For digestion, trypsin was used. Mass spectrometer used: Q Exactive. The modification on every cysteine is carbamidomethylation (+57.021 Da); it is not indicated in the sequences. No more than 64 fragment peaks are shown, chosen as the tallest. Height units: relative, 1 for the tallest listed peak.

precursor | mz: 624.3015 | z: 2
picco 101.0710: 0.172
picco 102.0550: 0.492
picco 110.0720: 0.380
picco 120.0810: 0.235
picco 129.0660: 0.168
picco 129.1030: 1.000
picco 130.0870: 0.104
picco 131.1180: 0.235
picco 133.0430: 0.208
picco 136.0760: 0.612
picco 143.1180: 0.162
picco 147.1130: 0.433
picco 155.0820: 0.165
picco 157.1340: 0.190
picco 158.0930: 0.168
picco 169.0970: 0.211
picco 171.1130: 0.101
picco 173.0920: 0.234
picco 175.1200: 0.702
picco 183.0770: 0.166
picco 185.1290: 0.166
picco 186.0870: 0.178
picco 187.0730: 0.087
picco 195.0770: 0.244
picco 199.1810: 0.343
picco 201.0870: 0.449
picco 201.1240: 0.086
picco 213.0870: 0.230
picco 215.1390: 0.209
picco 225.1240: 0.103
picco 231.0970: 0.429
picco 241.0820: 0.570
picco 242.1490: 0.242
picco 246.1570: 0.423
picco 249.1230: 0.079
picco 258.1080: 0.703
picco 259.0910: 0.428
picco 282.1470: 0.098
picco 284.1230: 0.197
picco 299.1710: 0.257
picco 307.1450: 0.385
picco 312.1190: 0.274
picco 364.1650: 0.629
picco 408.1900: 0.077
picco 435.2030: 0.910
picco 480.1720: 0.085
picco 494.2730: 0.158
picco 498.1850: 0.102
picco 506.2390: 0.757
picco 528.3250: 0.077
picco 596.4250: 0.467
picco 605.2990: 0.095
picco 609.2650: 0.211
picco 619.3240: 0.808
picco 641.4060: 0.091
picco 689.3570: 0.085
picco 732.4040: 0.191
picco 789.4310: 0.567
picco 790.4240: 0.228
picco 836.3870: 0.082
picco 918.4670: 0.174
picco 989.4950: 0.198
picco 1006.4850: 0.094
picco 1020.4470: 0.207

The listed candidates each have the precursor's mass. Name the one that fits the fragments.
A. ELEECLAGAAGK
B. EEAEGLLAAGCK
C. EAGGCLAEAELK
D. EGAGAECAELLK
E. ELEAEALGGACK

B, i.e. EEAEGLLAAGCK. Matched b and y fragment ions: 1 for A, 11 for B, 3 for C, 3 for D and 4 for E.

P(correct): 0.99
Fragment matches: int. AG-28 = 101.0710; a1 = 102.0550; int. AG = 129.0660; y1-18 = 129.1030; y1-17 = 130.0870; imm. C(cam) = 133.0430; int. GL-28 = 143.1180; y1 = 147.1130; int. LA-28 = 157.1340; int. GL = 171.1130; int. EA-28 = 173.0920; int. EA-18 = 183.0770; int. LA = 185.1290; int. EG = 187.0730; int. EA = 201.0870; a2 = 231.0970; b2-18 = 241.0820; int. AEG = 258.1080; b2 = 259.0910; y2 = 307.1450; b3-18 = 312.1190; y3 = 364.1650; y4 = 435.2030; b5-18 = 498.1850; y5 = 506.2390; y6 = 619.3240; y7 = 732.4040; y8 = 789.4310; y9 = 918.4670; y10 = 989.4950